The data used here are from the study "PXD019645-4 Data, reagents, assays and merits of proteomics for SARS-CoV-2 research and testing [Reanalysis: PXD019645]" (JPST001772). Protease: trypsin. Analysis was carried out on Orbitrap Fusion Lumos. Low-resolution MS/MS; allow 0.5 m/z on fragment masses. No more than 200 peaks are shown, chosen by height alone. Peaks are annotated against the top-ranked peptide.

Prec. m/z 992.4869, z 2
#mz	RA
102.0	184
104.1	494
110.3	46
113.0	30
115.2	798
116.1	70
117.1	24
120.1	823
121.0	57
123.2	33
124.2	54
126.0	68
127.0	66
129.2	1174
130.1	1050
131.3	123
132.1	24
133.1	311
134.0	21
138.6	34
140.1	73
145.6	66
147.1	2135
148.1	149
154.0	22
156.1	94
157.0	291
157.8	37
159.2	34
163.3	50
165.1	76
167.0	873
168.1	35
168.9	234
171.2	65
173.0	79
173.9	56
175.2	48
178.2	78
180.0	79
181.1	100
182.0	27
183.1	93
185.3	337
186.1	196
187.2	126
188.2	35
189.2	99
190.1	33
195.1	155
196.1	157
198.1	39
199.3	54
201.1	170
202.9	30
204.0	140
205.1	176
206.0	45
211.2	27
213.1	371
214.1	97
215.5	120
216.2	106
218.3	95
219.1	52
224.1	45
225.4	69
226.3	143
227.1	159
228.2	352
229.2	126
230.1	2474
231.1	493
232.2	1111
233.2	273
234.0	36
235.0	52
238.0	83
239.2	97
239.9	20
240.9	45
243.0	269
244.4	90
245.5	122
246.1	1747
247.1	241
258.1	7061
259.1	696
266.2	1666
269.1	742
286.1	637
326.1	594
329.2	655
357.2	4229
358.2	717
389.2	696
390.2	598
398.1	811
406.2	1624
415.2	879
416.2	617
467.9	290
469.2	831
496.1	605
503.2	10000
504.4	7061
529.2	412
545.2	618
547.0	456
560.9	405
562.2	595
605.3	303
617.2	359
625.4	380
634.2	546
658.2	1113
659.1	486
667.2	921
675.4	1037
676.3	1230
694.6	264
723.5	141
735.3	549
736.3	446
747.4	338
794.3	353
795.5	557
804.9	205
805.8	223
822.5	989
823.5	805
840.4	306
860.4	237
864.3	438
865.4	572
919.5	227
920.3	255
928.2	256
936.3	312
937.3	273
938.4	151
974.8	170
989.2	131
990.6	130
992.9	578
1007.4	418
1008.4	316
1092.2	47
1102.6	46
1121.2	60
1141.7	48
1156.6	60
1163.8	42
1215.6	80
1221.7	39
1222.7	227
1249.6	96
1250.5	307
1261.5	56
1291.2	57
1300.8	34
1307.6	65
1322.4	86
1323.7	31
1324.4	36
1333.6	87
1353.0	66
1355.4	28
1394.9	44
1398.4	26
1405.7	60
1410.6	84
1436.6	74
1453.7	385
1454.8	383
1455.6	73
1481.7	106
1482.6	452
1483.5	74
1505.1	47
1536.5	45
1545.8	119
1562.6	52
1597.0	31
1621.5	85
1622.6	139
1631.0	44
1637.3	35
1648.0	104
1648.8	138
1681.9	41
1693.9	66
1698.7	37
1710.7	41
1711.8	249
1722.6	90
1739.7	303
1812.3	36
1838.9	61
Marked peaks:
y1 +K	147.1
y2 +V	246.1
y3 +C[+57.0215]	406.2
y4 +P	503.2
y5 +M	634.2
y6 +T	735.3
y7 +E	864.3
b2 +ER	286.1
b3 +E	415.2
b4 +F	562.2
b5 +L	675.4
b6 +F	822.5
b7 +N	936.3
b8 +A	1007.4
b11++ +IET	676.3
y1-H2O	129.2
y2-H2O	228.2
y3-NH3	389.2
y5-NH3	617.2
b2-NH3	269.1
b3-NH3	398.1
b4-NH3	545.2
b5-NH3	658.2
b7-NH3	919.5
a2	258.1
a12	1453.7
imm(M)	104.1
imm(F)	120.1
b5-NH3 iso1	659.1
b8 iso1	1008.4
Putative IDs:
1. EREFLFNAIETMPC[+57.0215]VK: high, 99%
Precursor error: -0.1 ppm | Explained intensity: 45% | Residues whose order the peaks leave open: E1-R2